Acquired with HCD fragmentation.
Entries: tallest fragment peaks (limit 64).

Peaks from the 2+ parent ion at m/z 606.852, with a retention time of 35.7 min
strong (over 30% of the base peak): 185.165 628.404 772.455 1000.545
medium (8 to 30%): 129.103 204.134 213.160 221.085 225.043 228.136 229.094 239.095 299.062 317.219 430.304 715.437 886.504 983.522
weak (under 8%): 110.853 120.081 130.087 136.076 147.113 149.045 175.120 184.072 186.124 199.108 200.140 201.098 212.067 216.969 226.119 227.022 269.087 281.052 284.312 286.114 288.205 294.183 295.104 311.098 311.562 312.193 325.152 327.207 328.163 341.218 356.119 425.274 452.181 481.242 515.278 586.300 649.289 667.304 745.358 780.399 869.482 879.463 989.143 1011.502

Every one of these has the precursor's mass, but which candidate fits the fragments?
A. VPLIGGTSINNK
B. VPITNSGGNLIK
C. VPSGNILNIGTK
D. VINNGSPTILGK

Answer: D, VINNGSPTILGK.

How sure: very strong
Assignments:
a_2	185.165
y_6	628.404
y_10	1000.545
y_8	772.455
y_3	317.219
b_2	213.160
y_2	204.134
y_10-NH3	983.522
y_9	886.504
y_7	715.437
y_1-H2O	129.103
internal NN	229.094
y_4	430.304
internal IN	228.136
internal PTI	312.193
b_3	327.207
internal IN-CO	200.140
y_1	147.113
y_2-H2O	186.124
internal PTI-H2O	294.183
internal PTIL	425.274
internal NNG	286.114
y_1-NH3	130.087
b_9-NH3	879.463
y_9-NH3	869.482
b_5-NH3	481.242
internal PT	199.108
internal NN-CO	201.098